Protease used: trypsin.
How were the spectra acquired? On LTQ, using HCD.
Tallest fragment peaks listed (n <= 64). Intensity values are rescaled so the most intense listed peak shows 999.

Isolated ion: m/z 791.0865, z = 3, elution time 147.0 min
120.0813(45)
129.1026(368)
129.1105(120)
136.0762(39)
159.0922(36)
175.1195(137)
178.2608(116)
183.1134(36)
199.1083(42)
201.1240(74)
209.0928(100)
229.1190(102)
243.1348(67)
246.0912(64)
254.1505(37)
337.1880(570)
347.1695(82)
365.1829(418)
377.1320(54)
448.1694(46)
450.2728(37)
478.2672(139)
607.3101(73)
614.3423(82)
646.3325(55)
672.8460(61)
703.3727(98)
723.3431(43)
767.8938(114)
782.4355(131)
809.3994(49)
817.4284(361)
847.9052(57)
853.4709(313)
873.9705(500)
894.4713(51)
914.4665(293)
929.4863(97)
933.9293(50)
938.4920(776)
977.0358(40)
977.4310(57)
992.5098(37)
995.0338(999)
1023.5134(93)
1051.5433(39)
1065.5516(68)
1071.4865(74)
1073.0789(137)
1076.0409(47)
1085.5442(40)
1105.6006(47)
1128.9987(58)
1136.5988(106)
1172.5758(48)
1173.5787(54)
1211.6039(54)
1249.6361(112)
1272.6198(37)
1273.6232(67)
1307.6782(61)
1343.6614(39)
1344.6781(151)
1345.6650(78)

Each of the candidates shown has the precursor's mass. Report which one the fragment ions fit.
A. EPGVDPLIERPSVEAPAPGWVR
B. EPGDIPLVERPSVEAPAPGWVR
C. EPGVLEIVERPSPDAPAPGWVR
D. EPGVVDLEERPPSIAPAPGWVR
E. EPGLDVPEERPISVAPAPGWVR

C, which is EPGVLEIVERPSPDAPAPGWVR. Series b and y, matched ions: 6 for A, 5 for B, 13 for C, 6 for D and 5 for E.

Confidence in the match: secure, 99%
Matched peaks:
  159.0922 W immonium
  175.1195 y1
  199.1083 a2
  209.0928 b2-H2O
  243.1348 int LE
  254.1505 int PGV
  337.1880 int APAP
  365.1829 b4-H2O
  478.2672 b5-H2O
  607.3101 b6-H2O
  614.3423 y5
  703.3727 y13^2
  767.8938 y14^2
  782.4355 y7
  817.4284 y15^2
  853.4709 y8
  873.9705 y16^2
  929.4863 y17-H2O^2
  938.4920 y17^2
  995.0338 y18^2
  1065.5516 y10
  1073.0789 y20^2
  1105.6006 b10-NH3
  1249.6361 y12
Probable co-eluting peptide: IDSTSGDWYATSGHMIWIGDR/3 at m/z 790.03, with b2 229.1190, y3 347.1695, y5 646.3325, y11 1272.6198, y12 1343.6614